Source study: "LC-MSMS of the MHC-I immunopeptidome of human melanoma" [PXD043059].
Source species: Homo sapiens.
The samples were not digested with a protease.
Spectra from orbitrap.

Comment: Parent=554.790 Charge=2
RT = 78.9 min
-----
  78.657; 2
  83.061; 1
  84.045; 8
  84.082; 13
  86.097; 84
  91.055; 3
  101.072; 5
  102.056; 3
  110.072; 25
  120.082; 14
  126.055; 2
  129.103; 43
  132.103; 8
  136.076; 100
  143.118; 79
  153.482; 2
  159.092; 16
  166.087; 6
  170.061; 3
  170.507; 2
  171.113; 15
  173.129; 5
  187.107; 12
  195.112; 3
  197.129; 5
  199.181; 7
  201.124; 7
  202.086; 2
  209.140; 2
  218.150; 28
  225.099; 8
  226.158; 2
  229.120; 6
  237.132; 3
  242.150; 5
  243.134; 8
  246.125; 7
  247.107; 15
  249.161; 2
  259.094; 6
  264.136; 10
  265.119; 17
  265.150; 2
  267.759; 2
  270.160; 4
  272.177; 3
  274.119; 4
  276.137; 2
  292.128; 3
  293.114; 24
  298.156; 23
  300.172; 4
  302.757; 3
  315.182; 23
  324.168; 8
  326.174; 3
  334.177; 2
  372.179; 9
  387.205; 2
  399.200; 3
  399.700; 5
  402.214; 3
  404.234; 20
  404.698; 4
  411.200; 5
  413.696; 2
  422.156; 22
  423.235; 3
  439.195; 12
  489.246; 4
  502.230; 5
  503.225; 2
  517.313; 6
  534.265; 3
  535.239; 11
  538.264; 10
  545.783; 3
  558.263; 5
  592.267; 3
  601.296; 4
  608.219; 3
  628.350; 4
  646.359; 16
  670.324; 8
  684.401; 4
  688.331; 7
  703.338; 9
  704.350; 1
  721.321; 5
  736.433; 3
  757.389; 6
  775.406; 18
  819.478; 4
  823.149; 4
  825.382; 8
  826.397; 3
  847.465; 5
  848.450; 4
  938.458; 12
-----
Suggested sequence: GLYEEIWKA - 0.99
Modified residues: none | Elemental formula: C53H77N11O15 | Bonds covered: 6 of 8 | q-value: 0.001 | From protein: MAM domain-containing protein 2 (MAMDC2, Q7Z304) | Location: 270-278 | Protein's organism: Homo sapiens | Measured neutral mass: 1107.565 Da
Explained peaks: 218.150 = y2; 404.234 = y3; 517.313 = y4; 646.359 = y5; 775.406 = y6; 938.458 = y7; 171.113 = b2; 334.177 = b3; 592.267 = b5; 201.124 = y2-NH3; 387.205 = y3-NH3; 628.350 = y5-H2O; 757.389 = y6-H2O; 143.118 = a2; 545.783 = precursor-H2O++; 243.134 = internal EI; 259.094 = internal EE; 265.119 = internal YE-CO; 272.177 = internal IW-CO; 293.114 = internal YE; 300.172 = internal IW; 315.182 = internal WK; 372.179 = internal EEI; 422.156 = internal YEE; 535.239 = internal LYEE; 84.045 = imm. E-H2O; 84.082 = imm. K-NH3; 86.097 = imm. L/I; 102.056 = imm. E; 136.076 = imm. Y; 159.092 = imm. W